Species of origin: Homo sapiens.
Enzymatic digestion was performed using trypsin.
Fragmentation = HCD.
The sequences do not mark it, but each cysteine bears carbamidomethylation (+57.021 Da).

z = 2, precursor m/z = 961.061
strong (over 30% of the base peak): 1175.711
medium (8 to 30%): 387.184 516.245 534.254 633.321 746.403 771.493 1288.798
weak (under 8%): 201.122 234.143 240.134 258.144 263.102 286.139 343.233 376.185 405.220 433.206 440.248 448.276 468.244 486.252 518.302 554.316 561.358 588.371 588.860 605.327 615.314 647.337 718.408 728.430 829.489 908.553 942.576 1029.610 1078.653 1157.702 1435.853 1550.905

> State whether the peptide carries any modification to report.
None to report.

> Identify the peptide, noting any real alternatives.
VTGLDFIPGLHPILTLSK - near certain

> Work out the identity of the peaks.
b2 = 201.122, y2 = 234.143, b3-H2O = 240.134, b3 = 258.144, internal DF = 263.102, internal GLD = 286.139, internal LDF = 376.185, internal TGLD = 387.184, internal PGLH = 405.220, internal GLDF = 433.206, y4 = 448.276, b5-H2O = 468.244, b5 = 486.252, y5 = 561.358, a6 = 605.327, b6-H2O = 615.314, b6 = 633.321, a7 = 718.408, b14-H2O(2+) = 728.430, b7 = 746.403, y7 = 771.493, y8 = 908.553, y10 = 1078.653, y11-H2O = 1157.702, y11 = 1175.711, y12 = 1288.798, y13 = 1435.853, y14 = 1550.905

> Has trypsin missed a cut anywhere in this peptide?
The peptide contains none.

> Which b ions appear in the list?
b2, b3, b5, b6 and b7.